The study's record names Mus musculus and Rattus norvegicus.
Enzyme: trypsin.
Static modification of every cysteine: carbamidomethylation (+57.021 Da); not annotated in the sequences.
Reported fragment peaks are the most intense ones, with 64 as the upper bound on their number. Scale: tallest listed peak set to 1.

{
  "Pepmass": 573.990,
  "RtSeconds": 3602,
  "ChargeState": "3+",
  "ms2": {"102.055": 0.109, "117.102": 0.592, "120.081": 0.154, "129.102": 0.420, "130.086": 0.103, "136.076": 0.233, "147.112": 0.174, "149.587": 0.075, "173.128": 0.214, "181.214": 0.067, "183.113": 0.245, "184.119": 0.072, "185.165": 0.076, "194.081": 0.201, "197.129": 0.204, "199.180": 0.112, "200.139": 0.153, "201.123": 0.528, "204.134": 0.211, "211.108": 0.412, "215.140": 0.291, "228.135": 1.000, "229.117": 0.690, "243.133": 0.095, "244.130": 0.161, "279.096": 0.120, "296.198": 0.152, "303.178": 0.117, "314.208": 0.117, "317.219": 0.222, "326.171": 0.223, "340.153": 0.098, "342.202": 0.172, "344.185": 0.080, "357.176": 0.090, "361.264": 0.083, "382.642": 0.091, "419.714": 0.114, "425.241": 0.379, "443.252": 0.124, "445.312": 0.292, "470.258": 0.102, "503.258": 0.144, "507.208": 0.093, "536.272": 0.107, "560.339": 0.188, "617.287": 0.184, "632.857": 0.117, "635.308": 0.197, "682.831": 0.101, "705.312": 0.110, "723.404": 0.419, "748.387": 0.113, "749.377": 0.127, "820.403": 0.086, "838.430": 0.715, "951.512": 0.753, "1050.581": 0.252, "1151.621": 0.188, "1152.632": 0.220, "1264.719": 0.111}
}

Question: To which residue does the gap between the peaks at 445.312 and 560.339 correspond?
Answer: gap=115.027; residue=aspartate (D); residue mass=115.027

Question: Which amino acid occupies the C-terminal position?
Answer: Lysine, written K.

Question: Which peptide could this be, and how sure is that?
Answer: {"VQVELTVLDYDKLGK": "99%"}

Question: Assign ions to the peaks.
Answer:
m/z 102.055: Imm-E
m/z 129.102: y1-H2O
m/z 130.086: y1-NH3
m/z 136.076: Imm-Y
m/z 147.112: y1
m/z 173.128: internal-TV-CO
m/z 183.113: internal-TV-H2O
m/z 197.129: internal-LT-H2O
m/z 200.139: a2
m/z 201.123: internal-TV
m/z 204.134: y2
m/z 211.108: b2-NH3
m/z 215.140: internal-LT
m/z 228.135: b2
m/z 229.117: internal-VE
m/z 243.133: internal-EL
m/z 244.130: internal-DK
m/z 279.096: internal-DY
m/z 296.198: internal-LTV-H2O
m/z 314.208: internal-LTV
m/z 317.219: y3
m/z 342.202: internal-VEL
m/z 357.176: internal-QVE
m/z 419.714: y7(2+)
m/z 443.252: internal-VELT
m/z 445.312: y4
m/z 470.258: internal-QVEL
m/z 507.208: internal-LDYD
m/z 560.339: y5
m/z 632.857: y11(2+)
m/z 723.404: y6
m/z 838.430: y7
m/z 951.512: y8
m/z 1050.581: y9
m/z 1151.621: y10
m/z 1152.632: y10+i
m/z 1264.719: y11

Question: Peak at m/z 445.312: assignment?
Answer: At m/z 445.312: y4, corresponding to the last 4 residues (KLGK), charge 1+.

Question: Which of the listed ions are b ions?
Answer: b2.

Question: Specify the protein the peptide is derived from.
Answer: Synaptotagmin-5 (Syt5, Q9R0N5, Mus musculus), residues 322 to 336 (not unique: other genes encoding it, 1).